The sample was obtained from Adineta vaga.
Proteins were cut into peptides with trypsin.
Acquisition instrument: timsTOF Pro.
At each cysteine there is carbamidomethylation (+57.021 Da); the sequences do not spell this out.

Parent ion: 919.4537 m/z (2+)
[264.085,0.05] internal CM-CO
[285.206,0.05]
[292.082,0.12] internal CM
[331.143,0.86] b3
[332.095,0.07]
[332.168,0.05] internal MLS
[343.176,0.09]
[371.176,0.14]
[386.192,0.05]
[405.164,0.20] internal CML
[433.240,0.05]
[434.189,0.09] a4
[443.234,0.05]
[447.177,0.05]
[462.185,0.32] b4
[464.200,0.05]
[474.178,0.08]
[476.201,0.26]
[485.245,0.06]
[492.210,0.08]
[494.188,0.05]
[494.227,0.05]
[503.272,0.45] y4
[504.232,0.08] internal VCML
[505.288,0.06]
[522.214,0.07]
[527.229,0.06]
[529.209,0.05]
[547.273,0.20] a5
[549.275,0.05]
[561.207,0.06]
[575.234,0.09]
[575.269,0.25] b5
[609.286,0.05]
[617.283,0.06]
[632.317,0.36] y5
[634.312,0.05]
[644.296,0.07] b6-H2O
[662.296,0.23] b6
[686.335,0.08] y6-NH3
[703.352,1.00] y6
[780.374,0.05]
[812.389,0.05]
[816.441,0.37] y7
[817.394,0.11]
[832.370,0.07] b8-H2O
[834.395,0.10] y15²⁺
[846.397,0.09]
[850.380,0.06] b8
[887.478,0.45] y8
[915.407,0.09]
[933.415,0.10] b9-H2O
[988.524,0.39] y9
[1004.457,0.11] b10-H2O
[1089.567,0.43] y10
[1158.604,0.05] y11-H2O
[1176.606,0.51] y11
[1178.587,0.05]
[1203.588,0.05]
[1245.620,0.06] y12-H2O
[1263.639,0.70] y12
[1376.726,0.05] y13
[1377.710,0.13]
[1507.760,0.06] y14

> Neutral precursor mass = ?
That works out to 1836.893 Da: (m/z − 1.00728) × 2.

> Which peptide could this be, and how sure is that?
AVCMLSSTTAIAEAWAR
How sure: 0.99

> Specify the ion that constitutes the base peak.
The peak at m/z 703.352 is y6: the last 6 residues (AEAWAR), charge 1+.

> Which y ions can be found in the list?
y4, y5, y6, y7, y8, y9, y10, y11, y12, y13, y14 and y15.